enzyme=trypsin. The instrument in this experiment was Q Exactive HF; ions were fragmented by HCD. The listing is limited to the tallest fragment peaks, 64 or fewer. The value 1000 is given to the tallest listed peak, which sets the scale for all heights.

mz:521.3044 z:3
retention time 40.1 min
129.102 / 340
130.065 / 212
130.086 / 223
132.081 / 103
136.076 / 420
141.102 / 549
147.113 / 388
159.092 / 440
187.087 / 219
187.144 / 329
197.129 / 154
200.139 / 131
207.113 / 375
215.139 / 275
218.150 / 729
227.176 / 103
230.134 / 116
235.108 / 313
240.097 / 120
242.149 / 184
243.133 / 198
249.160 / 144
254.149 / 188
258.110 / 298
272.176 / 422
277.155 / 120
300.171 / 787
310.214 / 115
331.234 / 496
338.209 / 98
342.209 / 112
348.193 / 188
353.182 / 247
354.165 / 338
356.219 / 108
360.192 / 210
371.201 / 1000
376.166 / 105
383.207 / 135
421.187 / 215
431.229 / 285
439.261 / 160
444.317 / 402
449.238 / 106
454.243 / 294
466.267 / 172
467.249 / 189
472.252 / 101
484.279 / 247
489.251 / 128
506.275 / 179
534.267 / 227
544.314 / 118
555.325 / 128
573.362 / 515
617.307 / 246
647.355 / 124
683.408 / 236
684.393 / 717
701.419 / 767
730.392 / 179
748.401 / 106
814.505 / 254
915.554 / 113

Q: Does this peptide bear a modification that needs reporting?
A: No, none to report.

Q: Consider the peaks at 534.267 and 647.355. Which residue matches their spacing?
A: The observed gap, 113.088, agrees with the residue mass of leucine or isoleucine (L/I), 113.084.

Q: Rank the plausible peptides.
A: LWAYLTIQELLAK
Confidence: 99%

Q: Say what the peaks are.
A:
147.113 y1
218.150 y2
331.234 y3
444.317 y4
573.362 y5
701.419 y6
814.505 y7
915.554 y8
300.171 b2
534.267 b4
647.355 b5
748.401 b6
129.102 y1-H2O
130.086 y1-NH3
200.139 y2-H2O
683.408 y6-H2O
684.393 y6-NH3
342.209 y6-H2O 2+
730.392 b6-H2O
272.176 a2
506.275 a4
187.144 int. LT-CO
197.129 int. LT-H2O
207.113 int. AY-CO
215.139 int. LT
227.176 int. LL
235.108 int. AY
240.097 int. QE-H2O
242.149 int. IQ
243.133 int. EL
249.160 int. YL-CO
258.110 int. QE
277.155 int. YL
338.209 int. ELL-H2O
348.193 int. AYL
356.219 int. ELL
421.187 int. WAY
449.238 int. AYLT
484.279 int. IQEL
136.076 immonium Y
159.092 immonium W

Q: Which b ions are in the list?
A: b2, b4, b5 and b6.